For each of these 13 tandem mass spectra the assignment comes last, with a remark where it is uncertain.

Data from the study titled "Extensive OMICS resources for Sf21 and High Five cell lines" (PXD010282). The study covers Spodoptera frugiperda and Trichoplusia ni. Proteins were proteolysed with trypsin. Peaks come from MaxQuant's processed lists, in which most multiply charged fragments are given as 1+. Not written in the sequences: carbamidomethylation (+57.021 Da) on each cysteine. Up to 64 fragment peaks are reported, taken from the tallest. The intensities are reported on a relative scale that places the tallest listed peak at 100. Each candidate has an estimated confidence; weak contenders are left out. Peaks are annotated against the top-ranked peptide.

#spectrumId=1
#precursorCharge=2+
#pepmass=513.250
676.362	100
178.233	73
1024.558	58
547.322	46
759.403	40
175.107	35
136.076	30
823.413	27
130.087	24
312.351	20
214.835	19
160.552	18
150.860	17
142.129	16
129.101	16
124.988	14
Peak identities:
m/z 175.107: a2
m/z 547.322: y5
m/z 676.362: y6
m/z 759.403: y7-CH4SO
m/z 823.413: y7
Sequence: TTM(ox)EGTTLR
Probability correct: 90%
Modifications: oxidation on M3
Monoisotopic mass: 1024.4859 Da
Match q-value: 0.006
Organism: Trichoplusia ni
Precursor neutral mass: 1024.485 Da

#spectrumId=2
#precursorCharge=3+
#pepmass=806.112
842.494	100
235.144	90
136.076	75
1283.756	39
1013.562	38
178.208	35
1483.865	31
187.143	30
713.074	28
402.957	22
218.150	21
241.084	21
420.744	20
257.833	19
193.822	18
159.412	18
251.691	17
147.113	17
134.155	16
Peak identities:
m/z 136.076: imm. Y
m/z 147.113: y1
m/z 218.150: y2
m/z 235.144: a2
m/z 842.494: y17++
m/z 1283.756: y13
m/z 1483.865: y15
Sequence: YVQDNLTVTVASLGRPSIVNAAK
Probability correct: 90%
Modifications: none
Monoisotopic mass: 2415.3122 Da
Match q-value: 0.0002
Organism: Trichoplusia ni
Precursor neutral mass: 2415.314 Da

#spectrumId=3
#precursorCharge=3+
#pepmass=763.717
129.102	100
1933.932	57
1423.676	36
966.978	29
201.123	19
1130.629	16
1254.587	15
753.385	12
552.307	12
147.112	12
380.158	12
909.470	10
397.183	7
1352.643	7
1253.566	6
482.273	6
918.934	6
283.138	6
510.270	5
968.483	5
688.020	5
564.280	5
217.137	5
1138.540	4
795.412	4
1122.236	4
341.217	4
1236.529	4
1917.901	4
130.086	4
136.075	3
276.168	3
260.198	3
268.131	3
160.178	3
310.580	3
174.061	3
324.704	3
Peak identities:
m/z 129.102: y1-H2O
m/z 130.086: y1-NH3
m/z 136.075: imm. Y
m/z 147.112: y1
m/z 201.123: a2
m/z 260.198: y2
m/z 283.138: int PGGA
m/z 397.183: int PGGAN
m/z 510.270: b11-NH3++
m/z 552.307: y4
m/z 753.385: b8
m/z 795.412: y6
m/z 909.470: y7
m/z 966.978: y18++
m/z 1138.540: y9
m/z 1236.529: y10-NH3
m/z 1253.566: y10
m/z 1352.643: y11
m/z 1423.676: y12
Sequence: DLKPGGANIAVDNDNKDEYIK
Probability correct: 99%
Modifications: none
Monoisotopic mass: 2288.1285 Da
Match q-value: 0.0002
Organism: Trichoplusia ni
Precursor neutral mass: 2288.129 Da

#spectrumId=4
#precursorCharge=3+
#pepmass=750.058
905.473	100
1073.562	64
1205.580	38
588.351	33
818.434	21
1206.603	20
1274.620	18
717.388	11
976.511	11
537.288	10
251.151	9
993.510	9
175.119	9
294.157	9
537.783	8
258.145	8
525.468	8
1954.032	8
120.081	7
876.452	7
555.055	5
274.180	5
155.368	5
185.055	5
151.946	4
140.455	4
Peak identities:
m/z 120.081: imm. F
m/z 175.119: y1
m/z 258.145: b3
m/z 537.288: y10++
m/z 588.351: y5
m/z 717.388: y6
m/z 818.434: y7
m/z 905.473: y8
m/z 976.511: y9
m/z 1073.562: y10
m/z 1274.620: y12
Sequence: SGIFTAGQLVSNPASTEAQTIR
Probability correct: 90%
Modifications: none
Monoisotopic mass: 2247.1495 Da
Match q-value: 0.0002
Organism: Trichoplusia ni
Precursor neutral mass: 2247.152 Da

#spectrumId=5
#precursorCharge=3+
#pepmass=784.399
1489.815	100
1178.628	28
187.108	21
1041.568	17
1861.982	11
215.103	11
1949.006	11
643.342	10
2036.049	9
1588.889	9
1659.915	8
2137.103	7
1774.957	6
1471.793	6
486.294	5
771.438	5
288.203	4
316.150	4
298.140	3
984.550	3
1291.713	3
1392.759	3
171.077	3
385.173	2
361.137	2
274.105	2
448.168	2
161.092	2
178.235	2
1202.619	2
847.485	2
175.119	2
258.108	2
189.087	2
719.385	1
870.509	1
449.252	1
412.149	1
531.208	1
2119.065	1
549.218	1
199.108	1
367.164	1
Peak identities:
m/z 161.092: int TS-CO
m/z 171.077: int TS-H2O
m/z 175.119: y1
m/z 187.108: a2
m/z 189.087: int TS
m/z 199.108: int PT
m/z 215.103: b2
m/z 274.105: int SDA
m/z 288.203: y2
m/z 298.140: b3-H2O
m/z 316.150: b3
m/z 361.137: int SSDA
m/z 385.173: b4-H2O
m/z 449.252: int PTIH
m/z 643.342: y5
m/z 771.438: y6
m/z 870.509: y7
m/z 984.550: y8
m/z 1041.568: y9
m/z 1178.628: y10
m/z 1291.713: y11
m/z 1392.759: y12
m/z 1471.793: y13-H2O
m/z 1489.815: y13
m/z 1588.889: y14
m/z 1659.915: y15
m/z 1774.957: y16
m/z 1861.982: y17
m/z 1949.006: y18
m/z 2036.049: y19
m/z 2119.065: y20-H2O
m/z 2137.103: y20
Sequence: DVTSSSDAVPTIHGNVKPEEIR
Probability correct: 70%
Other contenders: DVTSSSDAVPTLHGNVKPEEIR, probability 25%
I/L variants: identical fragment masses.
Precursor neutral mass: 2350.175 Da

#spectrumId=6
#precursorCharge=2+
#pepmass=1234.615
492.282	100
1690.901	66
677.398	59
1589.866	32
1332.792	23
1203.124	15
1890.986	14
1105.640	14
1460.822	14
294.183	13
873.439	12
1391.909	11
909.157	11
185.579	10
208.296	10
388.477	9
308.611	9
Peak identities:
m/z 294.183: y2
m/z 492.282: y4
m/z 677.398: y6
m/z 1105.640: y10
m/z 1460.822: y13
m/z 1589.866: y14
m/z 1690.901: y15
m/z 1890.986: y17
Sequence: EAETM(ox)TVTEQNLSELVGKPTFK
Probability correct: 90%
Modifications: oxidation on M5
Monoisotopic mass: 2467.2152 Da
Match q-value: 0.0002
Organism: Trichoplusia ni
Precursor neutral mass: 2467.215 Da

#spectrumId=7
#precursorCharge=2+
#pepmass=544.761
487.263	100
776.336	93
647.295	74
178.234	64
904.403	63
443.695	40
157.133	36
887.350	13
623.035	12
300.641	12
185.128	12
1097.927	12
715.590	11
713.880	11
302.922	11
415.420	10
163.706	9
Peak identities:
m/z 157.133: a2
m/z 185.128: b2
m/z 443.695: y8-H2O++
m/z 487.263: y5
m/z 647.295: y6
m/z 776.336: y7
m/z 904.403: y8
Sequence: ALQECPSAGR
Probability correct: 90%
Modifications: only the fixed ones
Monoisotopic mass: 1087.5080 Da
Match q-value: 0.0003
Organism: Trichoplusia ni
Precursor neutral mass: 1087.507 Da

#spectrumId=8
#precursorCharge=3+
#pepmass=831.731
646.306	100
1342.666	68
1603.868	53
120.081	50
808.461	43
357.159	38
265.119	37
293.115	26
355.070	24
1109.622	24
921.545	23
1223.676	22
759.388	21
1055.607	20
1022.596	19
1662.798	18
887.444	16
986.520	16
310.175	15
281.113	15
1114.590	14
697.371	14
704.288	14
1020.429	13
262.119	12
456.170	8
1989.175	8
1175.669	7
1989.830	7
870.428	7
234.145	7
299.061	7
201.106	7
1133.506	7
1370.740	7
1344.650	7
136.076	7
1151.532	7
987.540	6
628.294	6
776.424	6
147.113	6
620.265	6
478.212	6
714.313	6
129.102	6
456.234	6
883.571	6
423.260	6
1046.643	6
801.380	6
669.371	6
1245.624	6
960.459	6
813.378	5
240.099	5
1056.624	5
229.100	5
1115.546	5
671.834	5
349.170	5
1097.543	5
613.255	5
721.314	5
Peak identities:
m/z 120.081: imm. F
m/z 129.102: y1-H2O
m/z 147.113: y1
m/z 201.106: int PM-CO
m/z 229.100: int PM
m/z 234.145: y2
m/z 240.099: b2-NH3
m/z 349.170: y3
m/z 357.159: int PMQ
m/z 456.170: b4-NH3
m/z 478.212: y4
m/z 620.265: b5
m/z 628.294: y6-H2O
m/z 646.306: y6
m/z 671.834: y12++
m/z 697.371: int PMQVQL
m/z 704.288: b6-NH3
m/z 721.314: b6
m/z 759.388: y7
m/z 870.428: y8-NH3
m/z 887.444: y8
m/z 986.520: y9
m/z 1020.429: b9-H2O
m/z 1097.543: y10-NH3
m/z 1114.590: y10
m/z 1133.506: b10-H2O
m/z 1151.532: b10
m/z 1245.624: y11
m/z 1342.666: y12
Sequence: QQTDFTSTEIPMQVQLPAEDSK
Probability correct: 99%
Modifications: none
Monoisotopic mass: 2492.1741 Da
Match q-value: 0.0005
Organism: Trichoplusia ni
Precursor neutral mass: 2492.171 Da

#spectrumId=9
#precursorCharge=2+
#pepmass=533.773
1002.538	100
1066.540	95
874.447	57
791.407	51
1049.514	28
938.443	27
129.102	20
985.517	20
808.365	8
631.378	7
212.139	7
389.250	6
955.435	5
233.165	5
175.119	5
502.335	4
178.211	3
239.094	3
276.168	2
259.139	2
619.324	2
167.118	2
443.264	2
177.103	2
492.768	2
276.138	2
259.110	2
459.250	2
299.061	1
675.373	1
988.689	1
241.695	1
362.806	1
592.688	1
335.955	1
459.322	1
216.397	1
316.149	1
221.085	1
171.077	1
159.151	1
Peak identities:
m/z 175.119: y1
m/z 212.139: b2-CH4SO
m/z 259.110: b2-NH3
m/z 259.139: y2-NH3
m/z 276.138: b2
m/z 276.168: y2
m/z 389.250: y3
m/z 502.335: y4
m/z 631.378: y5
m/z 791.407: y6
m/z 874.447: y7-CH4SO
m/z 938.443: y7
m/z 1066.540: precursor
Sequence: KM(ox)CEIITR
Probability correct: 99%
Modifications: oxidation on M2
Monoisotopic mass: 1065.5311 Da
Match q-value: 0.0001
Organism: Spodoptera frugiperda
Precursor neutral mass: 1065.531 Da

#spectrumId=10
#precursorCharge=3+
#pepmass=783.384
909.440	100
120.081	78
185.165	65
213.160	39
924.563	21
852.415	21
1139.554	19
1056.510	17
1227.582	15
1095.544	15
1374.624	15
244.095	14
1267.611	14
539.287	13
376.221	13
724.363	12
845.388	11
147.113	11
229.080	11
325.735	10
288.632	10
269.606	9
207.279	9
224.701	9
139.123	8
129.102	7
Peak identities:
m/z 120.081: imm. F
m/z 129.102: y1-H2O
m/z 147.113: y1
m/z 185.165: a2
m/z 213.160: b2
m/z 376.221: y4
m/z 539.287: y5
m/z 724.363: y7
m/z 852.415: y8
m/z 909.440: y9
m/z 1056.510: y10
m/z 1227.582: y12
m/z 1374.624: y13
Sequence: VIMTSSNAGIFGNFGQANYSAAK
Probability correct: 90%
Modifications: none
Monoisotopic mass: 2347.1267 Da
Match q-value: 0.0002
Precursor neutral mass: 2347.130 Da

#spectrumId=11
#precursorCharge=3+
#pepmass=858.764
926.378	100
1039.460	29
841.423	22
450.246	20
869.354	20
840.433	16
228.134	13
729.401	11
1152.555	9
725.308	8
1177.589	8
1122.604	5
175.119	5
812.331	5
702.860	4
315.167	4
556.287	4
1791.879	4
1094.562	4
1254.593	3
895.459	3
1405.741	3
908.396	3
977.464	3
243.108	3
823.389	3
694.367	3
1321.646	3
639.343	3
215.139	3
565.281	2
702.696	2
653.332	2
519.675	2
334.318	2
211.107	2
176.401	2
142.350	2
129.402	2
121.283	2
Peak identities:
m/z 175.119: y1
m/z 211.107: b2-NH3
m/z 215.139: int TL
m/z 228.134: b2
m/z 315.167: b3
m/z 450.246: y4
m/z 565.281: y5
m/z 702.860: b13-H2O++
m/z 725.308: y6
m/z 812.331: y7
m/z 869.354: y8
m/z 926.378: y9
m/z 1039.460: y10
m/z 1122.604: b10
m/z 1152.555: y11
m/z 1791.879: y17
Sequence: VQSLAFHPLEAQTLLGGSCDGFAR
Probability correct: 99%
Modifications: only the fixed ones
Monoisotopic mass: 2573.2697 Da
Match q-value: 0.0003
Organism: Trichoplusia ni
Precursor neutral mass: 2573.270 Da

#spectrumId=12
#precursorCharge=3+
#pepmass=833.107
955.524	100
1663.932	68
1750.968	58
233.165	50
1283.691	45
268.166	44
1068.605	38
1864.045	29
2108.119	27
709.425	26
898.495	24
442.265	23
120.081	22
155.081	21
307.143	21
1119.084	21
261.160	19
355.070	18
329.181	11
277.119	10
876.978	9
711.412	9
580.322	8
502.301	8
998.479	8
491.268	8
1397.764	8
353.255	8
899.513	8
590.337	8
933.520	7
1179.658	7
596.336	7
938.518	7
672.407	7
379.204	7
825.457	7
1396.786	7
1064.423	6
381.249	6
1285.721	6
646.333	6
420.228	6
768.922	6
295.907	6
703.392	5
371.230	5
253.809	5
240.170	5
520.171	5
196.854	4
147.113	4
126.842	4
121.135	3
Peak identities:
m/z 120.081: imm. F
m/z 147.113: y1
m/z 233.165: a2
m/z 261.160: b2
m/z 307.143: y2
m/z 329.181: int SLQ
m/z 420.228: y3
m/z 491.268: y4
m/z 590.337: y5
m/z 711.412: y12++
m/z 768.922: y13++
m/z 825.457: y14++
m/z 1119.084: y19++
m/z 1750.968: y15
m/z 1864.045: y16
m/z 2108.119: y18
Sequence: LFEDEITLDSLQRPHLVALCK
Probability correct: 99%
Modifications: only the fixed ones
Monoisotopic mass: 2496.3046 Da
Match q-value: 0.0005
Precursor neutral mass: 2496.299 Da

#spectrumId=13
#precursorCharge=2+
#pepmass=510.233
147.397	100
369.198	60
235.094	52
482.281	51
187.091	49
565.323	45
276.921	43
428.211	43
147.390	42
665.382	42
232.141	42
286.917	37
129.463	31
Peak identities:
m/z 232.141: y2
m/z 369.198: y3
m/z 482.281: y4
Sequence: M(ox)MQMIHGR
Probability correct: 40%
Other contenders: MMQM(ox)IHGR, probability 35%; MM(ox)QMIHGR, probability 10%
Too few site-determining ions to place the modification firmly.
Precursor neutral mass: 1018.451 Da